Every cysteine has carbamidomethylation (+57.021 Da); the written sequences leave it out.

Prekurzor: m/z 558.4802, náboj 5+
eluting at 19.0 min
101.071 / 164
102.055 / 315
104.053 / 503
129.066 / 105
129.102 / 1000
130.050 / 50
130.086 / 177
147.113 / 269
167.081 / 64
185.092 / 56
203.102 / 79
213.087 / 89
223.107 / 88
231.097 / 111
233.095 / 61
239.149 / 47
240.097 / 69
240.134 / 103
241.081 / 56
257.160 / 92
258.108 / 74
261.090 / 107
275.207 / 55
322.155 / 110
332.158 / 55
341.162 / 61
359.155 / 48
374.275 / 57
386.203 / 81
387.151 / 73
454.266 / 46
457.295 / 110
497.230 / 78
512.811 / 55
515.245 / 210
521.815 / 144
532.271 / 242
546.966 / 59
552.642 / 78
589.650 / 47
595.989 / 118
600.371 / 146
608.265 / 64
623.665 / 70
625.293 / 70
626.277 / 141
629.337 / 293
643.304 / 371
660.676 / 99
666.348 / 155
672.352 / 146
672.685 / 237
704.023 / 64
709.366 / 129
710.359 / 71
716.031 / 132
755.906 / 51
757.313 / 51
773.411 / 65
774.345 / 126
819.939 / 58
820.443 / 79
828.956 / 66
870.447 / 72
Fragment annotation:
ion	m/z
y1 +K	147.113
y2 +K	275.207
y3 +V	374.275
y5 +PE	600.371
y8++ +GKK	457.295
y9++ +E	521.815
y14+++	552.642
y16+++ +TE	629.337
y17+++ +E	672.352
y18+++ +M	716.031
b2 +KQ	257.160
b3 +E	386.203
b4 +E	515.245
b5 +Q	643.304
b5++	322.155
b6 +M	774.345
y1-H2O	129.102
y1-NH3	130.086
y9-H2O++	512.811
y14-NH3++	819.939
b2-H2O	239.149
b2-NH3	240.134
b3-NH3++	185.092
b4-H2O	497.230
b5-H2O	625.293
b5-NH3	626.277
b6-NH3	757.313
internal ET-CO	203.102
internal ET-H2O	213.087
internal ET	231.097
internal ME-CO	233.095
internal QE-H2O	240.097
internal QE	258.108
internal ME	261.090
internal TEQ	359.155
internal QEE	387.151
internal KPEV	454.266
immonium Q	101.071
immonium E	102.055
immonium M	104.053
y17+++ isotope	672.685
y14-NH3++ isotope	820.443
ID: KQEEQMETEQQNKDEGKKPEVKK (near certain, 99%)
Theoretical neutral mass: 2787.3709 Da
Share of listed intensity explained: 77%
Protein match: PC4 and SFRS1-interacting protein (PSIP1, O75475)
Location: 317-339
Neutral mass: 2787.365 Da

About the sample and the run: Sample source (organism): Homo sapiens. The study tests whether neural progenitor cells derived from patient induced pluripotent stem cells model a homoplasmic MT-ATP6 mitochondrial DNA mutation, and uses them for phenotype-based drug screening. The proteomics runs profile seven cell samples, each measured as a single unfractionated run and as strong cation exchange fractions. Sample details: method: strong cation exchange fractionation; extract: strong cation exchange peptide fraction; fraction: SCX fraction 5. The peptides come from proteins digested with trypsin. The experiment used HCD for fragmentation.